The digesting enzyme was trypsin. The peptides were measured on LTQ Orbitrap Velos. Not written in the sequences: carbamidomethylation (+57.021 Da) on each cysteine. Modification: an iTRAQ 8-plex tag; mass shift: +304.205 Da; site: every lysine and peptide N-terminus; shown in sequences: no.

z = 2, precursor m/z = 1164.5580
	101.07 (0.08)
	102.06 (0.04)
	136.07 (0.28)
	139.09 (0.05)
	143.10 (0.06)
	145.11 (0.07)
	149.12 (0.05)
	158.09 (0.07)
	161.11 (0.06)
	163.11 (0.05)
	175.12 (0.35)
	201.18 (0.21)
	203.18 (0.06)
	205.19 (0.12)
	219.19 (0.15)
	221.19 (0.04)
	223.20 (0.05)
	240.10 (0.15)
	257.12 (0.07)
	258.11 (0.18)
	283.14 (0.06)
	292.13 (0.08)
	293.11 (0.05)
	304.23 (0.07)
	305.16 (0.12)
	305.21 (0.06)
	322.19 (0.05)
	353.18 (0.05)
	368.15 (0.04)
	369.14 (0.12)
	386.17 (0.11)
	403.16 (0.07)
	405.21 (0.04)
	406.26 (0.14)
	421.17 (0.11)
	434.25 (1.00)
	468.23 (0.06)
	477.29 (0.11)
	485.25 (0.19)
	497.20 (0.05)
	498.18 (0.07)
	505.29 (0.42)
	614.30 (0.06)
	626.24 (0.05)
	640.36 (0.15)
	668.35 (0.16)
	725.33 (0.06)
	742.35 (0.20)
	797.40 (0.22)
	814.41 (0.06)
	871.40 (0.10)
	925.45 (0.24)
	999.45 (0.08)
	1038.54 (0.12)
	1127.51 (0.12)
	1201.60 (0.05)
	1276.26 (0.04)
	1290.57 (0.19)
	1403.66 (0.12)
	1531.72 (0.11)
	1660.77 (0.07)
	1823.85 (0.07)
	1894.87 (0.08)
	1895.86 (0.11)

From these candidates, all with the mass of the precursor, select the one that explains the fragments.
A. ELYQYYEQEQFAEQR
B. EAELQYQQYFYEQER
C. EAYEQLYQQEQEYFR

Candidate C.

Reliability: 99%
Explained peaks: 175.12: y1 | 322.19: y2 | 485.25: y3 | 614.30: y4 | 742.35: y5 | 871.40: y6 | 999.45: y7 | 1127.51: y8 | 1290.57: y9 | 1403.66: y10 | 1531.72: y11 | 1660.77: y12 | 1894.87: y14 | 434.25: b1 | 505.29: b2 | 668.35: b3 | 797.40: b4 | 925.45: b5 | 1038.54: b6 | 1201.60: b7 | 158.09: y1-NH3 | 305.16: y2-NH3 | 468.23: y3-NH3 | 725.33: y5-NH3 | 406.26: a1 | 477.29: a2 | 640.36: a3 | 240.10: internal-EQ-H2O | 257.12: internal-QQ | 258.11: internal-EQ | 292.13: internal-YQ | 293.11: internal-YE | 368.15: internal-QQE-H2O | 386.17: internal-QQE | 403.16: internal-YEQ-H2O | 405.21: internal-QLY | 421.17: internal-YEQ | 101.07: imm(Q) | 102.06: imm(E) | 136.07: imm(Y) | 305.21: whole tag | 1895.86: y14 M+1